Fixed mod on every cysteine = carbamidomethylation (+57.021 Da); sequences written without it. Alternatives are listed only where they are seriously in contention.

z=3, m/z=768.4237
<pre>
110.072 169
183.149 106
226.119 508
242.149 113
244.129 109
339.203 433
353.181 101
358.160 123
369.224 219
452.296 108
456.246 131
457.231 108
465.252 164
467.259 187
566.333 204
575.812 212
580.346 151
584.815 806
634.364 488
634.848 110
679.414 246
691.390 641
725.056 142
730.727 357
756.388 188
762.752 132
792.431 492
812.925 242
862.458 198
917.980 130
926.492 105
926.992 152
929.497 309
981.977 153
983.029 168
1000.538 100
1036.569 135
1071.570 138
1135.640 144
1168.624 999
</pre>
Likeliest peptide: IPQLQVLDEVPAAHTGPPAPPR, 0.99
PTMs: none
Chemical formula: C104H167N29O30
Precursor error: +2.6 ppm
Explained intensity: 94%
Backbone bonds with an ion: 15 of 21
Protein match: Leucine-rich repeat-containing protein 56 (LRRC56, Q8IYG6)
Stretches of unproven order: P2-Q3, D8-E9, P17-A19, P20-R22
Explained peaks: immonium H (110.072), a2 (183.149), internal PQ (226.119), internal QL (242.149), b3 (339.203), internal TGPP (353.181), internal LDE (358.160), y3 (369.224), y9-H2O^2 (456.246), internal VLDE (457.231), y9^2 (465.252), internal PQLQ (467.259), internal PQLQV (566.333), y12-H2O^2 (575.812), b5 (580.346), y12^2 (584.815), y6 (634.364), b6 (679.414), y7 (691.390), y21^3 (730.727), y15^2 (756.388), prec-NH3^3 (762.752), y8 (792.431), y16^2 (812.925), y17^2 (862.458), y18-NH3^2 (917.980), y18^2 (926.492), y18^2 iso1 (926.992), y9 (929.497), y19^2 (983.029), y10 (1000.538), b9 (1036.569), y11 (1071.570), b10 (1135.640), y12 (1168.624)

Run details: Taxonomy: Homo sapiens. Fragment ions were generated by HCD.